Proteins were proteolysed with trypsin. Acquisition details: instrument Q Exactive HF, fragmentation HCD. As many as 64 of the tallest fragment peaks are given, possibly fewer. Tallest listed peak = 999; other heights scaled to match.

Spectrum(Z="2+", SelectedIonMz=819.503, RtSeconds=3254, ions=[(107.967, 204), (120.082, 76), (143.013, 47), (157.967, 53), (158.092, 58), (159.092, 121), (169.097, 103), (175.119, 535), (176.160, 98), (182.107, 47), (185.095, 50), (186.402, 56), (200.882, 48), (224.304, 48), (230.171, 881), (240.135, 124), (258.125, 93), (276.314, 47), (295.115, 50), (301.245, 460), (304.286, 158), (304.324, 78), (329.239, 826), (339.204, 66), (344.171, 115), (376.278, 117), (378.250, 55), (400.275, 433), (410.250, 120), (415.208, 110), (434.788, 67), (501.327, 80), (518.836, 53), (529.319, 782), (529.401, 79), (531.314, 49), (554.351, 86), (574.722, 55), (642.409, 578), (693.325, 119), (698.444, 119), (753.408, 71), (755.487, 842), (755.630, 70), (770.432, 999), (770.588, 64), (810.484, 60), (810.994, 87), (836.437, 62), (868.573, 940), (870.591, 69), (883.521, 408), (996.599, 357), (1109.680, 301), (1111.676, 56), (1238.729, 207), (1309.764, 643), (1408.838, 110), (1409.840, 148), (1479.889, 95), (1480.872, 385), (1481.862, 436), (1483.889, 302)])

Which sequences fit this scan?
{"[TMT6plex]-VAELLLPAAVAWR": 0.99}

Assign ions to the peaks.
158.092 -> y1-NH3, 159.092 -> immonium W, 169.097 -> internal-PA, 175.119 -> y1, 230.171 -> tag ion, 240.135 -> internal-PAA, 258.125 -> internal-AW, 301.245 -> a1, 329.239 -> b1, 339.204 -> internal-PAAV, 344.171 -> y2-NH3, 400.275 -> b2, 415.208 -> y3-NH3, 501.327 -> a3, 529.319 -> b3, 642.409 -> b4, 753.408 -> y7-NH3, 755.487 -> b5, 770.432 -> y7, 810.994 -> precursor-NH3 2+, 868.573 -> b6, 883.521 -> y8, 996.599 -> y9, 1109.680 -> y10, 1238.729 -> y11, 1309.764 -> y12

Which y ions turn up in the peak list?
y1, y7, y8, y9, y10, y11 and y12.

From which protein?
Queuosine 5'-phosphate N-glycosylase/hydrolase (Qng1, A6KAK3), residues 33 to 45.

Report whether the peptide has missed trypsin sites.
None were missed.